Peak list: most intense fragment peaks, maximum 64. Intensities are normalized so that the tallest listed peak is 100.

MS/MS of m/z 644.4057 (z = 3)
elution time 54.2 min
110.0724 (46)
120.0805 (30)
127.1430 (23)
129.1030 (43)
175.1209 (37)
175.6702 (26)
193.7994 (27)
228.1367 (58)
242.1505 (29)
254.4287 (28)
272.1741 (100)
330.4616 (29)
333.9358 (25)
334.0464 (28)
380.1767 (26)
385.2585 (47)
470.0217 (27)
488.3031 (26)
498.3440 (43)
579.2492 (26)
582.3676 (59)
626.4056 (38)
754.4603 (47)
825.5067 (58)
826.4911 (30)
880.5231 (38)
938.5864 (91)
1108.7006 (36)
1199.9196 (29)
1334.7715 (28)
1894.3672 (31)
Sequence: VQLAAVLQGILAQQLLPR
Estimated confidence: confident
Calculated monoisotopic mass: 1930.1728 Da
Share of listed intensity explained: 56%
Bonds covered: 12 of 17
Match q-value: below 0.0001
From protein: Twitching mobility protein (DEACI_1537, A0A8S0WP09)
Organism: Acididesulfobacillus acetoxydans
Measured neutral mass: 1930.195 Da
Stretches of unproven order: V1-Q2, L3-V6, L7-Q8
Fragment ions:
175.1209  y1+
228.1367  b2+
242.1505  QL internal
272.1741  y2+
385.2585  y3+
498.3440  y4+
582.3676  b6+
626.4056  y5+
754.4603  y6+
825.5067  y7+
880.5231  b9+
938.5864  y8+
1108.7006  y10+

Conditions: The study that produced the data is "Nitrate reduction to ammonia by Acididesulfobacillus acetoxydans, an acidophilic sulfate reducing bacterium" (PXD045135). Species: Acididesulfobacillus acetoxydans. Sample conditions: strain: DSM 29876; material: cells; medium: anoxic basal medium with glycerol and yeast extract; time: mid-exponential phase; treatment: nitrate as electron acceptor (20 mM nitrate). enzyme=trypsin. Data were collected with HCD fragmentation on Orbitrap Exploris 480.